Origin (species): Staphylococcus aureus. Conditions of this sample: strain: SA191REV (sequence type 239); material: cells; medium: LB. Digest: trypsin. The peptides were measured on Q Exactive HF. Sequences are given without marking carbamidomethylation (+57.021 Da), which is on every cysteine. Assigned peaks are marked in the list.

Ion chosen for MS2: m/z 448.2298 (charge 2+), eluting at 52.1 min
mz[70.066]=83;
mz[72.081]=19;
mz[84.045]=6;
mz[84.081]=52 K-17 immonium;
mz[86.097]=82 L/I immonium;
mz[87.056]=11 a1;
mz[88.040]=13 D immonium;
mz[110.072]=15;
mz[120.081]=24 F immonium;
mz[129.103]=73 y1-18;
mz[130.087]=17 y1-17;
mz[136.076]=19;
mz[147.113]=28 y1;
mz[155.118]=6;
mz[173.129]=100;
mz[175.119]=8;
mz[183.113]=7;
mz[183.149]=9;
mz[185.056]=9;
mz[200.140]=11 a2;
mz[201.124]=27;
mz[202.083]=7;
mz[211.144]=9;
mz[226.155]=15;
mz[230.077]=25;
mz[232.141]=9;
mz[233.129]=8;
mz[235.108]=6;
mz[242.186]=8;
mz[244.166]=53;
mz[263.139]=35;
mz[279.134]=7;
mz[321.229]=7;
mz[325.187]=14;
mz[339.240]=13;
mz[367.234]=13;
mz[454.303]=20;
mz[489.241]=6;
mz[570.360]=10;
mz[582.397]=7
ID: NLDFASTK
How sure: very weak